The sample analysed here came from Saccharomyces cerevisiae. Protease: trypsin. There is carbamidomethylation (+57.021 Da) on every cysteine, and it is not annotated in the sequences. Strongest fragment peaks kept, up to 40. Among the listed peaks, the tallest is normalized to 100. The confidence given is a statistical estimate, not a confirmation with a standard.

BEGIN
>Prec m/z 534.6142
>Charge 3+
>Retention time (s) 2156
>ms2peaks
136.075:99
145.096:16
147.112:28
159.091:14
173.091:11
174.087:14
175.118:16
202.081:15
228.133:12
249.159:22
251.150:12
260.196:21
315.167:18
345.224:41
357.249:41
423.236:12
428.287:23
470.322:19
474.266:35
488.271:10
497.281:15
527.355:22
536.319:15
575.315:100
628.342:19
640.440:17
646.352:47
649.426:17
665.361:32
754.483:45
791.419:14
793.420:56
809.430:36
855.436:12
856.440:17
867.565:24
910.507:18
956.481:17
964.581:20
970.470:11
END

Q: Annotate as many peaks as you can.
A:
* 175.118 = y_1 +R
* 345.224 = y_3 +GL
* 474.266 = y_4 +E
* 575.315 = y_5 +T
* 646.352 = y_6 +A
* 173.091 = b_2 +TA
* 423.236 = b_4 +LH
* 536.319 = b_5 +L
* 665.361 = b_6 +E
* 793.420 = b_7 +Q
* 956.481 = b_8 +Y
* 628.342 = y_6-H2O
* 315.167 = y_6-NH3++
* 145.096 = a_2
* 251.150 = int LH
* 136.075 = imm. Y

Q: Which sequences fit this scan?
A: TALHLEQYATEGLR - 99%

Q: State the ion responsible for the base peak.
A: Peak m/z 575.315 -> y_5: the last 5 residues (TEGLR), charge 1+.